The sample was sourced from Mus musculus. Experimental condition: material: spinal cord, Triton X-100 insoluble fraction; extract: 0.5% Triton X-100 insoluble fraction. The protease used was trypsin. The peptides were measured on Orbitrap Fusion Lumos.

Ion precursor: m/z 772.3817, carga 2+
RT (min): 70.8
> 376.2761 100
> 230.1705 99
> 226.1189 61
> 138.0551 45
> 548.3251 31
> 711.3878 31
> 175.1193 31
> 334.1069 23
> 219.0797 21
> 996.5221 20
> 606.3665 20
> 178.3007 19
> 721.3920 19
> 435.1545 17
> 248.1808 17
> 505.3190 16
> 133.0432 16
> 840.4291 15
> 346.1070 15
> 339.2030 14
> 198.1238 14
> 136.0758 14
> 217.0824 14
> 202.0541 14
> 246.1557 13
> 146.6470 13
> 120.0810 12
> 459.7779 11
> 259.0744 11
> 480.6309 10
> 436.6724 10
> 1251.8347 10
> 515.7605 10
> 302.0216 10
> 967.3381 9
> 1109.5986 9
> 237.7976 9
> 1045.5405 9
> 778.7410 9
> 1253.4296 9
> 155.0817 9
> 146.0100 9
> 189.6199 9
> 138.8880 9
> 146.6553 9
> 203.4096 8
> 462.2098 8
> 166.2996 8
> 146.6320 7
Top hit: AM[Oxidation]DTLGVEYGDK[TMT6plex]
Match probability: 0.99
Modifications: oxidation on M2 and a TMT 6/10/11-plex tag on K12; Calculated monoisotopic mass: 1542.7439 Da; Precursor mass error: +3.2 ppm; Matched intensity: 42%; Backbone bonds with an ion: 8 of 11; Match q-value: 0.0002; Observed mass: 1542.749 Da
Fragment ions: imm. Y at 136.08 | b2-CH4SO at 155.08 | b2 at 219.08 | cleaved tag at 230.17 | b3 at 334.11 | y1 at 376.28 | b4 at 435.15 | y3 at 548.33 | y4 at 711.39 | y5 at 840.43 | y7 at 996.52 | y8 at 1109.60